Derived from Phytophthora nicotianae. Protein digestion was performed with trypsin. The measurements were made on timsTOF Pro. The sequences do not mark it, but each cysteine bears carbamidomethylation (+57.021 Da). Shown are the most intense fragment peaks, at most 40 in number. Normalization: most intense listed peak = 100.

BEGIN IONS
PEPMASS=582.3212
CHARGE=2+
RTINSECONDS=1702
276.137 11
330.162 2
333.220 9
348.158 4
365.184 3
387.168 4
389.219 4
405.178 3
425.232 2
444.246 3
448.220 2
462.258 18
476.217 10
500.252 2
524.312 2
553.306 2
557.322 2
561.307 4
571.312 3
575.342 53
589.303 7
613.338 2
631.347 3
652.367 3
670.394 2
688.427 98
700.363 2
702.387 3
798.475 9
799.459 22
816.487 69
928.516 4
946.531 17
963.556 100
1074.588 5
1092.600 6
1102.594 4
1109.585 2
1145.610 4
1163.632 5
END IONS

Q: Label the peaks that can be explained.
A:
- y4, 462.26
- y5, 575.34
- y6, 688.43
- y7, 816.49
- y8, 963.56
- y9, 1092.60
- b3, 348.16
- b4, 476.22
- b5, 589.30
- b6, 702.39
- y4-H2O, 444.25
- y7-H2O, 798.48
- y7-NH3, 799.46
- y8-NH3, 946.53
- y9-H2O, 1074.59
- a4, 448.22
- a5, 561.31
- parent, 1163.63
- int. FQ, 276.14
- int. EFQ-H2O, 387.17
- int. FQI, 389.22
- int. EFQ, 405.18

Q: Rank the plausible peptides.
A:
1. AEFQIIESVK	99%